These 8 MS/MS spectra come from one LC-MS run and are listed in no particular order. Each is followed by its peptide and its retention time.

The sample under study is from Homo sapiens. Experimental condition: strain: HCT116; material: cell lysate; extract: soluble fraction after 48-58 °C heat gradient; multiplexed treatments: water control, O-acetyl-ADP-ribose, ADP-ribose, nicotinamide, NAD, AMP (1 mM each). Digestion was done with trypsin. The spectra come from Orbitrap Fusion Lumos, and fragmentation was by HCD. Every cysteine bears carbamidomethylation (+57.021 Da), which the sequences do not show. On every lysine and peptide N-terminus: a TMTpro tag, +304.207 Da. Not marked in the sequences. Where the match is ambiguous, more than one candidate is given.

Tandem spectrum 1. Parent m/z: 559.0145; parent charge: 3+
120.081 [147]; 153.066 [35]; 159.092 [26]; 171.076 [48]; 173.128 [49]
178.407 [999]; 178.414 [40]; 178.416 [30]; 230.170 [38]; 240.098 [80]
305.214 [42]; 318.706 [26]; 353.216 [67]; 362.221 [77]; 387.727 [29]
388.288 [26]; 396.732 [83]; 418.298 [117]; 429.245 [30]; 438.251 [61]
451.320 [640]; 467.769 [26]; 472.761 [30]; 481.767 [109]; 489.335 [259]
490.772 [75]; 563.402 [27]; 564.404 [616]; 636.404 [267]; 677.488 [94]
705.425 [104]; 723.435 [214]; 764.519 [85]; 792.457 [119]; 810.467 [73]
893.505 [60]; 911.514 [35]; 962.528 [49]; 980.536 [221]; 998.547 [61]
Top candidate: IAFSSTSLLK (confidence 0.99)
Ions assigned: y1 at 451.320, y2 at 564.404, y3 at 677.488, y4 at 764.519, b1 at 418.298, b2 at 489.335, b3 at 636.404, b4 at 723.435, b5 at 810.467, b6 at 911.514, b7 at 998.547, b4-H2O at 705.425, b5-H2O at 792.457, b6-H2O at 893.505, b7-H2O at 980.536, F immonium at 120.081, intact tag at 305.214
Retention time: 73.9 min

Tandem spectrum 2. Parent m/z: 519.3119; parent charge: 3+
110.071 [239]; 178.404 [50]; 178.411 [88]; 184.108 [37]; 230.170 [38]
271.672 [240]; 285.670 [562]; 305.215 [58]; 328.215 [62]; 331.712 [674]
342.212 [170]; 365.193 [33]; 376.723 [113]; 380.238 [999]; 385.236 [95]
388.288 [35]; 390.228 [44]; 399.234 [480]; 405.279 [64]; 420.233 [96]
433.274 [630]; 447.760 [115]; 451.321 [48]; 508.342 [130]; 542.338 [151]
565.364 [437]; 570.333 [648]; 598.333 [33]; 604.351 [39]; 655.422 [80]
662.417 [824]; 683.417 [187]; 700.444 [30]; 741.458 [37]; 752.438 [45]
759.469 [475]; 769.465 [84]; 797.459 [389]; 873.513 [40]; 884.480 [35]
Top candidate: QHLNPPGGK (confidence 0.99)
Ions assigned: y1 at 451.321, y2 at 508.342, y3 at 565.364, y4 at 662.417, y4++ at 331.712, y5 at 759.469, y5++ at 380.238, y6 at 873.513, b1 at 433.274, b2 at 570.333, b2++ at 285.670, b3 at 683.417, b3++ at 342.212, b4 at 797.459, b4++ at 399.234, b5++ at 447.760, b4-H2O++ at 390.228, a1 at 405.279, a2 at 542.338, a3 at 655.422, a4 at 769.465, int. HLN at 365.193, H immonium at 110.071, intact tag at 305.215
Retention time: 10.7 min

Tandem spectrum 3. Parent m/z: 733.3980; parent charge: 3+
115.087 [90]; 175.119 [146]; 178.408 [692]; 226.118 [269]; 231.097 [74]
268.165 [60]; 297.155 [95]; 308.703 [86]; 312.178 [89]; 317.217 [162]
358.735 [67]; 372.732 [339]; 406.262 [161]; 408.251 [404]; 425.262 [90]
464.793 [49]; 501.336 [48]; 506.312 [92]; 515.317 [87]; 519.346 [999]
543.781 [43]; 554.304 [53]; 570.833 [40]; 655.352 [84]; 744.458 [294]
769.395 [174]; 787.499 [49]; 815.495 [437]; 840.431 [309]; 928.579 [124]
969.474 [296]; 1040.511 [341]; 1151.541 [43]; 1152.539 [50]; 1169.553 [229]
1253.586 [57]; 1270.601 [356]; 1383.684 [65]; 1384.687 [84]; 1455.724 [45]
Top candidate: TLPQALTEAEANTEIHR (confidence 0.99)
Ions assigned: y1 at 175.119, y2 at 312.178, y3 at 425.262, y4 at 554.304, y5 at 655.352, y6 at 769.395, y7 at 840.431, y8 at 969.474, y9 at 1040.511, y10 at 1169.553, y11 at 1270.601, y12 at 1383.684, b1 at 406.262, b2 at 519.346, b4 at 744.458, b5 at 815.495, b6 at 928.579, y10-H2O at 1151.541, y11-NH3 at 1253.586, b2-H2O at 501.336, a5 at 787.499, int. PQ at 226.118, int. TE at 231.097, int. PQA at 297.155, y10-H2O M+1 at 1152.539, y12 M+1 at 1384.687
Retention time: 42.4 min

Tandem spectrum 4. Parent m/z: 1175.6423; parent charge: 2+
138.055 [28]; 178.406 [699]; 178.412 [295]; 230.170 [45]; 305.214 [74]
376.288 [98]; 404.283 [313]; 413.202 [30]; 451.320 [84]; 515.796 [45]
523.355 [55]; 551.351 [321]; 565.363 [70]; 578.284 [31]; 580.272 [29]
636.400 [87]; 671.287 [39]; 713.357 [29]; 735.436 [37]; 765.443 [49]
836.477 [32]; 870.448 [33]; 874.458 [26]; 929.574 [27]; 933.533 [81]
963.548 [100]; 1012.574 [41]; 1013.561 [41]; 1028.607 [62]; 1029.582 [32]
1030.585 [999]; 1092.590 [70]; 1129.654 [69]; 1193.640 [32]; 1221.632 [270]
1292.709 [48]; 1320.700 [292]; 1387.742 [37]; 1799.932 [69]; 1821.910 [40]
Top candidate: VFPSLDEEVPPAEANK (confidence 0.99)
Ions assigned: y1 at 451.320, y2 at 565.363, y3 at 636.400, y4 at 765.443, y5 at 836.477, y6 at 933.533, y7 at 1030.585, y8 at 1129.654, y10 at 1387.742, y14 at 1799.932, b1 at 404.283, b2 at 551.351, b4 at 735.436, b6 at 963.548, b7 at 1092.590, b8 at 1221.632, b9 at 1320.700, y7-H2O at 1012.574, y7-NH3 at 1013.561, a1 at 376.288, a2 at 523.355, a8 at 1193.640, a9 at 1292.709, int. PSLD at 413.202, int. PPAEAN at 580.272, int. PSLDEE at 671.287, intact tag at 305.214
Retention time: 67.1 min

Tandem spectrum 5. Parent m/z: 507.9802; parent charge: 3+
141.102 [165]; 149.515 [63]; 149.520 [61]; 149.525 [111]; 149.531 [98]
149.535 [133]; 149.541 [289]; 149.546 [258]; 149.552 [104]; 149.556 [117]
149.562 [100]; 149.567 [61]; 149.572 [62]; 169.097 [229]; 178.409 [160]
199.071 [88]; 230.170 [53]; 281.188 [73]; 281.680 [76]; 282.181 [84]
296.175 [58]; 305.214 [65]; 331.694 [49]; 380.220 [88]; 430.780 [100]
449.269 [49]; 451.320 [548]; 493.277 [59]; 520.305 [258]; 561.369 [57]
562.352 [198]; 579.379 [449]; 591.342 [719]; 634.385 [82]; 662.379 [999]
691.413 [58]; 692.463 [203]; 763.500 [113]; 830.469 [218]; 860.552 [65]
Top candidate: GSAAAPALQK (confidence 0.99)
Ions assigned: y1 at 451.320, y2 at 579.379, y3 at 692.463, y4 at 763.500, y5 at 860.552, y5++ at 430.780, b2 at 449.269, b3 at 520.305, b4 at 591.342, b5 at 662.379, b7 at 830.469, y2-H2O at 561.369, y2-NH3 at 562.352, y2-NH3++ at 281.680, a5 at 634.385, int. AP-CO at 141.102, int. AP at 169.097, int. PAL at 282.181, intact tag at 305.214
Retention time: 18.5 min

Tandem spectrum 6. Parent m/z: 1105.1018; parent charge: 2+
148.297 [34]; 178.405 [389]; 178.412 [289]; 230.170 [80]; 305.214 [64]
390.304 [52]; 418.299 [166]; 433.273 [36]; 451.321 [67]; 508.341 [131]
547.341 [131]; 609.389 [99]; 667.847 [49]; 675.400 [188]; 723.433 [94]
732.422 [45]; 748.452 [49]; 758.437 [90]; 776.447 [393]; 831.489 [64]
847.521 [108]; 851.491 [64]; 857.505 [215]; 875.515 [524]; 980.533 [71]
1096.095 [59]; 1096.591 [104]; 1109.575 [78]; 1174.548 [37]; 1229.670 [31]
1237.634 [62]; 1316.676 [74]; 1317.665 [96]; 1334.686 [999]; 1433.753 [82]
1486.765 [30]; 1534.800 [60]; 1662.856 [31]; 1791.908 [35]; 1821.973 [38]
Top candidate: LEQTVPGAEEQNTGK (confidence 0.99)
Ions assigned: y1 at 451.321, y2 at 508.341, y3 at 609.389, y4 at 723.433, y5 at 851.491, y6 at 980.533, y7 at 1109.575, y9 at 1237.634, y10 at 1334.686, y10++ at 667.847, y11 at 1433.753, y12 at 1534.800, y13 at 1662.856, y14 at 1791.908, b1 at 418.299, b2 at 547.341, b3 at 675.400, b4 at 776.447, b5 at 875.515, b9 at 1229.670, b11 at 1486.765, y10-H2O at 1316.676, y10-NH3 at 1317.665, b4-H2O at 758.437, b5-H2O at 857.505, a1 at 390.304, a4 at 748.452, a5 at 847.521, p-H2O++ at 1096.095, p-NH3++ at 1096.591, intact tag at 305.214
Retention time: 24.0 min

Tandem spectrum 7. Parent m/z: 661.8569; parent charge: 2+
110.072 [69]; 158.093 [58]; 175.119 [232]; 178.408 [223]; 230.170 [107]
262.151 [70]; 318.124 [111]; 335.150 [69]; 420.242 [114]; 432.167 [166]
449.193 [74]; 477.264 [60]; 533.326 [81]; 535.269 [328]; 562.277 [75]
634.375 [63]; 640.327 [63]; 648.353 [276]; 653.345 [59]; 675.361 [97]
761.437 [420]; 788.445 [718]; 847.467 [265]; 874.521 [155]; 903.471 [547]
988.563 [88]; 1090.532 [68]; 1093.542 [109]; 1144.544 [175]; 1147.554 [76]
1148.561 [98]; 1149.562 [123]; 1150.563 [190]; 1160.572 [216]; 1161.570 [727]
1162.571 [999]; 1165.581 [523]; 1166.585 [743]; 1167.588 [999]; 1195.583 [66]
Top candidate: DDILINCR (confidence 0.99)
Ions assigned: y1 at 175.119, y2 at 335.150, y3 at 449.193, y4 at 562.277, y5 at 675.361, y6 at 788.445, y7 at 903.471, b1 at 420.242, b2 at 535.269, b3 at 648.353, b4 at 761.437, b5 at 874.521, b6 at 988.563, y1-NH3 at 158.093, y2-NH3 at 318.124, y3-NH3 at 432.167, p-NH3++ at 653.345
Retention time: 24.8 min

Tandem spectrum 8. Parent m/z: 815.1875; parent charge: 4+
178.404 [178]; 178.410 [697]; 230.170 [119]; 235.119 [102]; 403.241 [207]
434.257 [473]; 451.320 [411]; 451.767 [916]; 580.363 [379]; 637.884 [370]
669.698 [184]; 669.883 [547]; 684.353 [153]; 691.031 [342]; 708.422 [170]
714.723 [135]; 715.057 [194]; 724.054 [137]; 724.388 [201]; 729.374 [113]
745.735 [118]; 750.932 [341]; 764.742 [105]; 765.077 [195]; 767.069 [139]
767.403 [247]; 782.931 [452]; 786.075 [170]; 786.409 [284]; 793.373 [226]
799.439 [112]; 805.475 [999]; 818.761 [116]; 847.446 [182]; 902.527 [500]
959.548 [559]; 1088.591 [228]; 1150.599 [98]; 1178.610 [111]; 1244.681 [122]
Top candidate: EPM[+15.9949]DLKPEPHSQGVEGPPQEK (confidence 0.99)
Ions assigned: y1 at 451.320, y2 at 580.363, y3 at 708.422, y4 at 805.475, y4++ at 403.241, y5 at 902.527, y5++ at 451.767, y6 at 959.548, y7 at 1088.591, y9 at 1244.681, y13++ at 847.446, b1 at 434.257, b4 at 793.373, b6++ at 669.883, b8++ at 782.931, b13+++ at 691.031, b14+++ at 724.054, b15+++ at 767.069, b16++ at 1178.610, b16+++ at 786.075, b4-CH4SO at 729.374, int. PH at 235.119, b14+++ M+1 at 724.388, b15+++ M+1 at 767.403, b16+++ M+1 at 786.409
Retention time: 19.5 min